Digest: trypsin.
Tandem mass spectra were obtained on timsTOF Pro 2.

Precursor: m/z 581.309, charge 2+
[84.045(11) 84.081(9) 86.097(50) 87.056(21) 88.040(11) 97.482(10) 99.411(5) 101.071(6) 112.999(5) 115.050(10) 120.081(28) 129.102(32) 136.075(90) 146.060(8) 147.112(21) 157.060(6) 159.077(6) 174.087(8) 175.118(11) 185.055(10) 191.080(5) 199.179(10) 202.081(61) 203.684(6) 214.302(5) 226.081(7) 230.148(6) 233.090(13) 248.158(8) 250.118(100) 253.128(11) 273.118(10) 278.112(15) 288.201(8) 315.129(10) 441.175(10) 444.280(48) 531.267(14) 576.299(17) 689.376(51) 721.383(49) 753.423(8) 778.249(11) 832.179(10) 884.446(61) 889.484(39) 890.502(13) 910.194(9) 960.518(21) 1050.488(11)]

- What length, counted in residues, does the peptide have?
  The peptide is 11 residues long.

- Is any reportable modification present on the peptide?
  The answer is no.

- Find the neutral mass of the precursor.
  1160.603 Da, which is the difference m/z − 1.00728 multiplied by 2.

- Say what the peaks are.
  84.045 (immonium E-H2O), 84.081 (immonium K-NH3), 86.097 (immonium L/I), 87.056 (immonium N), 129.102 (y(1)-H2O), 147.112 (y(1)), 174.087 (a(2)), 185.055 (b(2)-NH3), 202.081 (b(2)), 273.118 (b(3)), 576.299 (y(5)), 689.376 (y(6)), 889.484 (y(8)), 960.518 (y(9))

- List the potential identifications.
  SNASLLSNVEK - secure, 99%
Likely interfering peptide: NYYYNPVTK [z=2] - 248.158 (y(2)), 278.112 (b(2)), 441.175 (b(3)), 444.280 (y(4)), 721.383 (y(6)), 884.446 (y(7))